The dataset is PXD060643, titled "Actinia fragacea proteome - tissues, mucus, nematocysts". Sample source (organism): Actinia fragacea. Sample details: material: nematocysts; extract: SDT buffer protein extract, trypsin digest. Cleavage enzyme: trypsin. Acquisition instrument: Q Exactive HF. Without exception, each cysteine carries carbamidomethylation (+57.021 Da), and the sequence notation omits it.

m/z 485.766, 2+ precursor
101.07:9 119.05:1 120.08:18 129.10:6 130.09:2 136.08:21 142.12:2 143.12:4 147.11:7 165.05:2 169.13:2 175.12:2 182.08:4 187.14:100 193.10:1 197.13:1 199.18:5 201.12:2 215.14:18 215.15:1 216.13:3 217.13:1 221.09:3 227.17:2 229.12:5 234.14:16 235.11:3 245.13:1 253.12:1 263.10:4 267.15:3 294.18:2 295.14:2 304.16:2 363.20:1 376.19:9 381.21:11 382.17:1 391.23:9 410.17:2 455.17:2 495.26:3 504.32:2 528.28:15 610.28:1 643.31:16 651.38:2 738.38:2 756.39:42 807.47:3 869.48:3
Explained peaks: {"147.11": "y1 +K", "234.14": "y2 +S", "381.21": "y3 +F", "528.28": "y4 +F", "643.31": "y5 +D", "756.39": "y6 +L", "869.48": "y7 +L", "215.14": "b2 +TL", "129.10": "y1-18", "130.09": "y1-17", "216.13": "y2-18", "363.20": "y3-18", "738.38": "y6-18", "197.13": "b2-18", "187.14": "a2", "199.18": "internal LL-28", "201.12": "internal LD-28", "227.17": "internal LL", "229.12": "internal LD", "235.11": "internal FS", "263.10": "internal DF", "267.15": "internal FF-28", "295.14": "internal FF", "376.19": "internal LDF", "382.17": "internal FFS", "410.17": "internal DFF", "120.08": "imm. F"}
Potential peptides:
* TLLDFFSK 0.99
Modified residues: none | Bond coverage: 7 of 7 | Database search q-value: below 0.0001 | Source protein: Uncharacterized protein LOC116308747 (LOC116308747, A0A6P8J5U4) | Position in protein: 57-64 | Measured neutral mass: 969.517 Da | Residues whose order the peaks leave open: none